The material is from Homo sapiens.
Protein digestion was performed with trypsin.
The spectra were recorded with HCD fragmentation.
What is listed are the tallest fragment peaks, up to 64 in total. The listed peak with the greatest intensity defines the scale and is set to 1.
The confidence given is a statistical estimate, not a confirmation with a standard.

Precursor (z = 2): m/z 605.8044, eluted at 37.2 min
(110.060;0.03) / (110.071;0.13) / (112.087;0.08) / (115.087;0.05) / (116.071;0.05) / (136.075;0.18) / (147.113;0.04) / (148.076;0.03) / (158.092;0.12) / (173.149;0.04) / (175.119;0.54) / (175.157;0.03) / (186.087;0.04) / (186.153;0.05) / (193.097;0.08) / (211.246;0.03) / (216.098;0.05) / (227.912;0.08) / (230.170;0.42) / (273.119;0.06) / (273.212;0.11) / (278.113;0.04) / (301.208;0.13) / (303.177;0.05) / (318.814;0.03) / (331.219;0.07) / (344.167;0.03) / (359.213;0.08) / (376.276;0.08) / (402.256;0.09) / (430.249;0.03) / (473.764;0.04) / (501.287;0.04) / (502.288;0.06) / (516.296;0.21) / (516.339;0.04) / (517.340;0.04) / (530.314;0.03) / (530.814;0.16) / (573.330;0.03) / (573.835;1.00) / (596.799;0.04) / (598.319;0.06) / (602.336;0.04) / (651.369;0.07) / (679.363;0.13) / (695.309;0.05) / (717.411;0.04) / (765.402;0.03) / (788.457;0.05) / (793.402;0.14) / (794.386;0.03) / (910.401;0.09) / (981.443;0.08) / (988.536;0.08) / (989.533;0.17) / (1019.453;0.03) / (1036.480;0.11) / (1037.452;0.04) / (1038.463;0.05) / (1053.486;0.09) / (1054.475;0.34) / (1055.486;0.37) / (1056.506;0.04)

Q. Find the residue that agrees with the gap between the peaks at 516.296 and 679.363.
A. The two peaks differ by 163.067; this matches tyrosine (Y), residue mass 163.063.

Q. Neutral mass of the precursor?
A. 1209.594 Da, which is the difference m/z − 1.00728 multiplied by 2.

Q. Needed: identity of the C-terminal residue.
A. It is arginine (R).

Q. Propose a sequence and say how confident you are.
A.
#1 (tmt)-ATNYNAGDR	0.98

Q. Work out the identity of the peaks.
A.
175.12,y1
695.31,y6
910.40,y8
301.21,b1
402.26,b2
516.30,b3
679.36,b4
793.40,b5
1036.48,b8
158.09,y1-NH3
273.12,y2-NH3
1019.45,b8-NH3
273.21,a1
651.37,a4
596.80,precursor-H2O 2+
112.09,imm(R-NH3)
136.08,imm(Y)
230.17,intact tag

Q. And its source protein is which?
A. Lysozyme C (LYZ, P61626), residues 60 to 68.

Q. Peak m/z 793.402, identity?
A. Ion: b5. m/z: 793.402. Corresponds to the first 5 residues (ATNYN), charge 1+.

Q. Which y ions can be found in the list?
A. y1, y6 and y8.